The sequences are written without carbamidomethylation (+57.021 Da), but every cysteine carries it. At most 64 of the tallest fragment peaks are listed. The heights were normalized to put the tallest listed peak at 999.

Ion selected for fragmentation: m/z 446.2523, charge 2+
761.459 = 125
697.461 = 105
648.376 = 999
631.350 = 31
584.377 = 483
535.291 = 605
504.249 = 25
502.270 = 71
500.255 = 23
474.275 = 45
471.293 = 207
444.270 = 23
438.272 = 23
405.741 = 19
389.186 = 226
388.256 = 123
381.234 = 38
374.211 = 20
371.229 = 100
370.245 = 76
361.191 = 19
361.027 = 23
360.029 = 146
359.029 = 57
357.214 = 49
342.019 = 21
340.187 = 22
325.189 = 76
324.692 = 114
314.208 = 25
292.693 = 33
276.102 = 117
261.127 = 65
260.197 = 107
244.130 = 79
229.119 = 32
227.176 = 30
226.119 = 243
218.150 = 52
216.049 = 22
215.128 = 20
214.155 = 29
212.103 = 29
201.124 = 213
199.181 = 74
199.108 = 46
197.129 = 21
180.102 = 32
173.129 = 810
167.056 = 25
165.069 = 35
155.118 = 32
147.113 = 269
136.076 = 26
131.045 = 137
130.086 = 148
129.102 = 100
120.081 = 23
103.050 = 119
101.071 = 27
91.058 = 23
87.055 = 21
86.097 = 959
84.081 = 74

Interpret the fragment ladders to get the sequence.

Taking the precursor at m/z 446.2523 with its charge of 2+, we get a neutral mass of 890.490 Da.

y series | from C-terminus | start H2O + H+ (19.018):
y1 147.113: +128.095 = K
y2 260.197: +113.084 = L/I
y3 388.256: +128.059 = Q
y4 535.291: +147.035 = M(+15.99)
y5 648.376: +113.085 = L/I
Interval from the last y ion to the full peptide (MH+): 243.12 = a gap that may be D + K, or R + S (this step gives no order)

b ions in order from the N-terminus, measured from a proton (1.007):
b2 244.130: +243.123 = a gap that may be D + K, or R + S (this step gives no order)
b3 357.214: +113.084 = L/I
b4 504.249: +147.035 = M(+15.99)
Whole peptide (MH+, less water) minus the last b ion: 369.24 = residues not identified by this step

Sequence with mass gaps: <gap 243.123>LM[Oxidation]QLK. Leu and Ile weigh the same, so both are written L.

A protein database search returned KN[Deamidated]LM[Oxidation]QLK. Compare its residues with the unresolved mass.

- KN[Deamidated]: calculated 243.122, observed 243.123
Calculated mass 890.490 Da; observed 890.490 Da.

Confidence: strong, 90%
Lower-ranked matches: N[Deamidated]KLM[Oxidation]QLK (very weak, 10%)
Assignments, taking the likeliest candidate: 147.11 y(1), 260.20 y(2), 388.26 y(3), 535.29 y(4), 648.38 y(5), 324.69 y(5)++, 244.13 b(2), 357.21 b(3), 504.25 b(4), 129.10 y(1)-H2O, 130.09 y(1)-NH3, 370.25 y(3)-H2O, 371.23 y(3)-NH3, 471.29 y(4)-CH4SO, 584.38 y(5)-CH4SO, 631.35 y(5)-NH3, 292.69 y(5)-CH4SO++, 226.12 b(2)-H2O, 340.19 b(3)-NH3, 201.12 N[Deamidated]L-CO internal, 229.12 N[Deamidated]L internal, 261.13 LM[Oxidation] internal, 276.10 M[Oxidation]Q internal, 389.19 LM[Oxidation]Q internal, 502.27 LM[Oxidation]QL internal, 84.08 immonium K-NH3, 86.10 immonium L/I, 101.07 immonium Q, 325.19 y(5)++ isotope